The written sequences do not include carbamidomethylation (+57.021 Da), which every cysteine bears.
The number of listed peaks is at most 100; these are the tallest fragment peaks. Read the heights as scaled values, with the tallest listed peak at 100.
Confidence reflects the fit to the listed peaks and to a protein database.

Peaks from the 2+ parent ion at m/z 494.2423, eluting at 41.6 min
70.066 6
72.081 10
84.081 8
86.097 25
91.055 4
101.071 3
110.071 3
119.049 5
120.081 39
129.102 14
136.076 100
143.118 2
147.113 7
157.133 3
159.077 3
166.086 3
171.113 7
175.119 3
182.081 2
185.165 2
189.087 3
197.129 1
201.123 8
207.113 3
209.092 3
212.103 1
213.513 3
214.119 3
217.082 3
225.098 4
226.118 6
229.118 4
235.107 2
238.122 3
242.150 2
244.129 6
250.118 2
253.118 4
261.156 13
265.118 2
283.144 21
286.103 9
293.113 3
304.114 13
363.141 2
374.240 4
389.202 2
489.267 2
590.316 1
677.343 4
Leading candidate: YFSTDLNK
Match probability: 95%
Modified residues: none
Molecular formula: C45H66N10O15
Intensity explained: 75%
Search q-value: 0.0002
From protein: ATP-dependent 6-phosphofructokinase subunit alpha (PFK1, P16861)
Taxon: Saccharomyces cerevisiae
Precursor neutral mass: 986.470 Da
Specificity: one end was not made by the enzyme
Interpreted peaks:
y1 147.11
y2 261.16
y3 374.24
y4 489.27
y5 590.32
y6 677.34
y1-H2O 129.10
y2-NH3 244.13
a2 283.14
int. ST 189.09
int. DL-CO 201.12
int. FS-CO 207.11
int. TD 217.08
int. DL 229.12
int. FS 235.11
int. STD-H2O 286.10
int. STD 304.11
Imm-K-NH3 84.08
Imm-L/I 86.10
Imm-F 120.08
Imm-Y 136.08

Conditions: The material is from Saccharomyces cerevisiae. Cleaved with trypsin. The instrument in this experiment was Q Exactive HF.